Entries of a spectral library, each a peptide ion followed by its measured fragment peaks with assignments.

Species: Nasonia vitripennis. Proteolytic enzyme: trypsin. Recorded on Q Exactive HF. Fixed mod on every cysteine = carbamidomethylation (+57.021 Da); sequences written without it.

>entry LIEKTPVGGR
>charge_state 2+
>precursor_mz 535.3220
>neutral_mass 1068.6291
M/Z        I(rel)     Annotation
--------------------------------
74.061     5          immonium T
84.045     8          immonium E-H2O
84.081     34         immonium K-NH3
86.097     77         immonium L/I
101.071    5
102.055    24         immonium E
104.053    5
110.071    39
112.087    5          immonium R-NH3
117.066    5
127.050    7
129.102    93
130.086    16
136.075    9
145.060    7
147.113    40
167.055    5
173.129    8
175.119    17         y1
199.180    100        a2
202.082    5
216.097    6
217.080    5
223.155    20
227.175    41         b2
234.144    5
240.134    47         int EK-H2O
243.134    6          int IE
251.150    30
256.092    18
258.144    25         int EK
260.196    10
274.102    12
275.124    7
276.155    11
299.061    23
329.139    5
356.219    8          b3
357.716    9          y7^2
359.192    11         int EKT
390.207    13
397.256    11
413.232    22         y8-H2O^2
415.035    6
422.236    15         y8^2
454.241    6
472.272    5          int IEKT
478.780    18         y9^2
485.282    89         y5
502.763    5
503.262    7
526.311    11         precursor-H2O^2
542.306    7
585.360    14         b5
586.331    64         y6
614.246    5
679.387    5
686.838    16
697.378    16
714.423    33         y7
796.441    7
817.481    10
826.449    6
843.467    64         y8
Estimated confidence: high

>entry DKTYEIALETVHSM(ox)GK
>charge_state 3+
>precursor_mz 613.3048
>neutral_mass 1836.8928
M/Z        I(rel)     Annotation
--------------------------------
129.102    99         y1-H2O
130.086    23         y1-NH3
136.076    40         immonium Y
147.112    30         y1
159.091    12
171.112    14
173.128    17
175.120    29
185.165    19
199.108    13
201.123    16
209.091    16
215.139    15
226.118    41         b2-H2O
237.122    16
244.129    27         b2
249.159    14
265.118    18
277.152    13
288.132    12         y5^2
298.176    15
394.158    16         int TYE
438.203    16         y4
470.220    60
477.241    87
512.764    22
519.271    17
526.762    34
562.301    16
575.259    32         y5
576.308    100
577.323    18
596.794    13
597.044    12
597.297    13
603.808    19
624.339    61
633.341    12
674.329    13         y6
689.394    77
690.359    42
698.422    13
723.855    12
751.903    15
752.404    17
775.380    25         y7
786.437    17
788.462    41
789.437    16
797.457    15
821.405    19         b7
836.461    16
840.421    12         y8-CH4SO
854.969    15
901.544    15
904.420    21         y8
935.526    13
950.503    35
1016.573   20
1017.508   18         y9
1037.532   20
1047.530   12
1088.539   15         y10
1151.595   12
Estimated confidence: high